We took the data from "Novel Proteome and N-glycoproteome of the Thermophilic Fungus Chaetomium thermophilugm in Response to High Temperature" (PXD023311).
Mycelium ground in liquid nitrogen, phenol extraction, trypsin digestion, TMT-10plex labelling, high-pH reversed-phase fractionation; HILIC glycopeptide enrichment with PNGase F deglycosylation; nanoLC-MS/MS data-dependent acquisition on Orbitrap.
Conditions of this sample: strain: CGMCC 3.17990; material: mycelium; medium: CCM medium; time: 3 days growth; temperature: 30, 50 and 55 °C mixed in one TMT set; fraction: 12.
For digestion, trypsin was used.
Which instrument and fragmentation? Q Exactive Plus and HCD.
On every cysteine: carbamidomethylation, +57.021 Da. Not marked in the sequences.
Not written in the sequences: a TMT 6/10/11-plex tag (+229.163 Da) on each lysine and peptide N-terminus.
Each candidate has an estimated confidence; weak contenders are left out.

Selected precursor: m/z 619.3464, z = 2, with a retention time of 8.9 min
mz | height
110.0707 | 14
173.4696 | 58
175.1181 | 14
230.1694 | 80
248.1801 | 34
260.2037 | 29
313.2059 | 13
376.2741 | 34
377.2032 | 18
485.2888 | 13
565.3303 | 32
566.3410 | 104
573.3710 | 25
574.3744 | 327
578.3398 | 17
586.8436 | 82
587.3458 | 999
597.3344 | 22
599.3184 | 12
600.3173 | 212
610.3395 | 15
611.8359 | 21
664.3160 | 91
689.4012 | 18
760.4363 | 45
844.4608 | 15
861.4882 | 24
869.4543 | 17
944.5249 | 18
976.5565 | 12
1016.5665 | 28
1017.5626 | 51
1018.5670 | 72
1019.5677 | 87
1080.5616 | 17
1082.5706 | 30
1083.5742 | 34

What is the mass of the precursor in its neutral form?
Using (m/z − 1.00728) × 2, the mass is 1236.678 Da.

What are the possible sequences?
{"M(ox)TADPTK": 0.99}

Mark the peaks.
mz,ion
230.1694,whole tag
376.2741,y1+
377.2032,b1+
485.2888,b3-CH4SO+
574.3744,y3+
587.3458,p-CH4SO++
600.3173,b4-CH4SO+
610.3395,p-H2O++
664.3160,b4+
689.4012,y4+
760.4363,y5+
844.4608,y6-NH3+
861.4882,y6+

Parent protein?
Cellular morphogenesis protein (CTHT_0003490, G0RZM5, Chaetomium thermophilum), residues 493 to 499.

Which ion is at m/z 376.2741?
At m/z 376.2741 the ion is y1+, which denotes the last residue (K), charge 1+.

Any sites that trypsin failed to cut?
Missed cleavages: none.

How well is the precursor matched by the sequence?
Taking 619.3468 as the calculated m/z, the error equals -0.6 ppm.